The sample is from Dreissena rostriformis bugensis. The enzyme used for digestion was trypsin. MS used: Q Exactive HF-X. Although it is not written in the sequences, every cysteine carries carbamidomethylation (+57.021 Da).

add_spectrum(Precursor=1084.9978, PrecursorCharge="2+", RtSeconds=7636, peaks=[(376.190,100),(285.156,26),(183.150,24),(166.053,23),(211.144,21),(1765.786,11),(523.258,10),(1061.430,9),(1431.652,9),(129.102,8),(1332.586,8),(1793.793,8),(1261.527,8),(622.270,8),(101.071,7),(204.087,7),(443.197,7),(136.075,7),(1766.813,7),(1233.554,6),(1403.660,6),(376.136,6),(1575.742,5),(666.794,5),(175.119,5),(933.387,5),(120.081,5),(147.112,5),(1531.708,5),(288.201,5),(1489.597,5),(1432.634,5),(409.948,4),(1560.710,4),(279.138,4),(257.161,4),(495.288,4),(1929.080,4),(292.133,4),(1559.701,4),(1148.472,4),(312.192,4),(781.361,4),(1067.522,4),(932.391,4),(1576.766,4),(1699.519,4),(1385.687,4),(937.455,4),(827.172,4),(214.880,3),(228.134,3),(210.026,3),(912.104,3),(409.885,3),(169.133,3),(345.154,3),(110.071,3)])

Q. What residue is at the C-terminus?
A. It is methionine (M).

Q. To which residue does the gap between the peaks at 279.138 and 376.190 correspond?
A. The gap equals 97.052 and corresponds to proline (P), which has a residue mass of 97.053.

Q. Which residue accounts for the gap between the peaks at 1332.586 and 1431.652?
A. The gap equals 99.066 and corresponds to valine (V), which has a residue mass of 99.068.

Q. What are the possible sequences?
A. RGNDECSIESIAVQSFPIM(ox)
Match probability: 99%

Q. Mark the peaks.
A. 166.053 (y1); 279.138 (y2); 376.190 (y3); 523.258 (y4); 443.197 (b4); 932.391 (b8); 1061.430 (b9); 1148.472 (b10); 1261.527 (b11); 1332.586 (b12); 666.794 (b12^2+); 1431.652 (b13); 1559.701 (b14); 1793.793 (b16); 312.192 (y3-64); 622.270 (b11-18^2+); 1233.554 (a11); 1403.660 (a13); 1531.708 (a14); 183.150 (PI-28 internal); 211.144 (PI internal); 228.134 (VQ internal); 101.071 (Imm-Q); 120.081 (Imm-F); 1560.710 (b14 isotope)

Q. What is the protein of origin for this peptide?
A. Dipeptidyl peptidase 1 (DPMN_120443, A0A9D4JS42, Dreissena polymorpha), residues 448 to 466.